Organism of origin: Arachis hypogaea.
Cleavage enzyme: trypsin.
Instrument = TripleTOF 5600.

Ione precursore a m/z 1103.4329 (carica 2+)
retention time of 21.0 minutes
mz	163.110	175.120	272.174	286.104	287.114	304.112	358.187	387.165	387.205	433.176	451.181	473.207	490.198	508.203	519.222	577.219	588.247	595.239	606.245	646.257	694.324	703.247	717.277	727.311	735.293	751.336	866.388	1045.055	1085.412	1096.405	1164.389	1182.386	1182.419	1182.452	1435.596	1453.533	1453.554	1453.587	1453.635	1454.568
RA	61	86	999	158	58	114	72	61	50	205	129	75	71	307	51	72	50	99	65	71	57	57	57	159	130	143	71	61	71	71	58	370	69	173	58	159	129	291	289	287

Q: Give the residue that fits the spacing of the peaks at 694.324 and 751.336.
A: Observed 57.012, residue mass 57.021, matched to glycine (G).

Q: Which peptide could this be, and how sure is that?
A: (ac)-SSSFGSSAPPYDDDGSGYDPR
Confidence in the match: confident

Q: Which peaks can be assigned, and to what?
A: y1 175.120, y2 272.174, b3-18 286.104, b3 304.112, y3 387.205, b4-18 433.176, b4 451.181, internal PPYD 473.207, b5-18 490.198, b5 508.203, b6-18 577.219, b6 595.239, y6 694.324, y13^2 727.311, b8-18 735.293, y7 751.336, y10 1096.405, y13-18 1435.596, y13 1453.587

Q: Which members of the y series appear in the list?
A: y1, y2, y3, y6, y7, y10 and y13.

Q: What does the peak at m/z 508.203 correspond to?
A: Assignment for m/z 508.203: b5, i.e. the first 5 residues (SSSFG), charge 1+.

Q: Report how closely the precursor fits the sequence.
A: theoretical_mz=1103.4458; error=-11.7 ppm.

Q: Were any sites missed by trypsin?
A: Count: 0.